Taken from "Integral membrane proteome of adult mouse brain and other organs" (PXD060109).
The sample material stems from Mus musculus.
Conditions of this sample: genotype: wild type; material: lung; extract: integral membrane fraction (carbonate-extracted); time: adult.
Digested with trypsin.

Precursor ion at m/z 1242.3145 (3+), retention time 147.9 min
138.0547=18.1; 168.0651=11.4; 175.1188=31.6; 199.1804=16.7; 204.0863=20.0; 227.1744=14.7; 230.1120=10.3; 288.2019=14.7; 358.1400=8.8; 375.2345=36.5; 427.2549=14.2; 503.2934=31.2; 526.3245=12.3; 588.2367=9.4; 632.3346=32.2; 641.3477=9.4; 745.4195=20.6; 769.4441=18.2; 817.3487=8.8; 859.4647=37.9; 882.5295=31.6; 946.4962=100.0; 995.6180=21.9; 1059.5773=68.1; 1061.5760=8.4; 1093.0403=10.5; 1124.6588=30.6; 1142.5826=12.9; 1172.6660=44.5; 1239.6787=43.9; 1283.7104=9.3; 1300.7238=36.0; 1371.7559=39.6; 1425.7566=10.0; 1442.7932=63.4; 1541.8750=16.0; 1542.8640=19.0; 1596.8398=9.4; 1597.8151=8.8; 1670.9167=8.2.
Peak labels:
y1 +R: 175.1188
y2 +L: 288.2019
y3 +S: 375.2345
y4 +Q: 503.2934
y5 +E: 632.3346
y6 +L: 745.4195
y7 +N: 859.4647
y8 +S: 946.4962
y9 +L: 1059.5773
y10 +L: 1172.6660
y11 +Q: 1300.7238
y12 +A: 1371.7559
y13 +A: 1442.7932
y14 +V: 1541.8750
b2 +LI: 227.1744
b4 +EA: 427.2549
b5 +V: 526.3245
b6 +D: 641.3477
b7 +K: 769.4441
b8 +L: 882.5295
b9 +L: 995.6180
b10 +E: 1124.6588
b11 +D: 1239.6787
y11-NH3: 1283.7104
y13-NH3: 1425.7566
a2: 199.1804
int. TQ: 230.1120
int. PME: 358.1400
int. PMETE: 588.2367
What it could be: {"LIEAVDKLLEDPMETETQQVAAQLLSNLEQSLR": "very high"}
Modified residues: none | Formula: C160H270N42O57S | Monoisotopic mass: 3723.9241 Da | Matched intensity: 86% | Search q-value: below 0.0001 | Organism: Mus musculus | Observed mass: 3723.922 Da